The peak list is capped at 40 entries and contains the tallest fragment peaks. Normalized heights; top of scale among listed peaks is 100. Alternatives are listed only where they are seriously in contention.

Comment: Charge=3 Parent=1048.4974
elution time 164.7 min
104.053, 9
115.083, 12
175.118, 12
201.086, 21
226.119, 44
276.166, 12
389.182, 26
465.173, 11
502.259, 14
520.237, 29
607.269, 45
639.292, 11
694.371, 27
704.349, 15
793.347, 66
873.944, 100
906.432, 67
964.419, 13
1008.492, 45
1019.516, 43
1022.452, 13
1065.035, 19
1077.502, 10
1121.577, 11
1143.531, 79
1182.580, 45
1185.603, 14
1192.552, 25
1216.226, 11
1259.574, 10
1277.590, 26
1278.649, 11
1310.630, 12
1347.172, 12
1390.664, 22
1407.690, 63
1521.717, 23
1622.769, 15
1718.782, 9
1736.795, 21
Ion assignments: y7 at 906.432, y6 at 793.347, y11 at 1407.690, y9 at 1182.580, y5 at 607.269, internal-PQ at 226.119, y8 at 1019.516, y4 at 520.237, internal-PQY at 389.182, b12 at 1277.590, b14 at 1521.717, b13 at 1390.664, b16 at 1736.795, b2 at 201.086, y11²⁺ at 704.349, b9 at 1022.452, y10 at 1310.630, y1 at 175.118, b12²⁺ at 639.292, internal-PHDD at 465.173, b12-H2O at 1259.574, b16-H2O at 1718.782, imm. M at 104.053
Best hit: EALPFPHDDPSALMTNPQYIIWSPVC(mmts)R 99%
PTMs: methylthio (MMTS) blocking on C26; Formula: C142H211N35O40S3; Error: -0.3 ppm; Backbone bonds with an ion: 14 of 26; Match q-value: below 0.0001; Neutral mass: 3142.470 Da; Order not shown by the fragments: E1-A2, L3-D9, P10-A12, T15-N16, P24-C26

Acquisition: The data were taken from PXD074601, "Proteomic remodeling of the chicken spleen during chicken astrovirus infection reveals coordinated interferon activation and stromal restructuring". Sample organism: Gallus gallus. Sample conditions: strain: specific-pathogen-free White Leghorn; material: spleen; time: 4 days post-infection. Enzymatic digestion was performed using trypsin. MS/MS acquired on Q Exactive.